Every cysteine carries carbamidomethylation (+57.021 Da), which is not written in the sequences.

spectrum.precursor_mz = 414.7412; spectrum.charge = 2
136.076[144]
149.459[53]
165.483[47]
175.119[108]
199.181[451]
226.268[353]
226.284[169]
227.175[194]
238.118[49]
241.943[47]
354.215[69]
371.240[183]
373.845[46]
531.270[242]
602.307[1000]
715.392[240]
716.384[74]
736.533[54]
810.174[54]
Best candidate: LLACPVR - 0.99
Modifications: only the fixed ones | Elemental formula: C36H65N11O9S | Mass error: -1.1 ppm | Explained intensity: 70% | Bonds covered: 5 of 6 | Protein's organism: Chlamydomonas reinhardtii
Matched peaks: 175.119 y1, 371.240 y3, 531.270 y4, 602.307 y5, 715.392 y6, 227.175 b2, 354.215 y3-NH3, 199.181 a2

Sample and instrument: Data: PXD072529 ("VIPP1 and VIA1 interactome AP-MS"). The study covers Synechocystis sp. PCC 6803 and Chlamydomonas reinhardtii. Conditions of this sample: extract: co-immunoprecipitation eluate, in-gel trypsin digest. Peptides were generated by digestion with trypsin. Precursors were fragmented using HCD.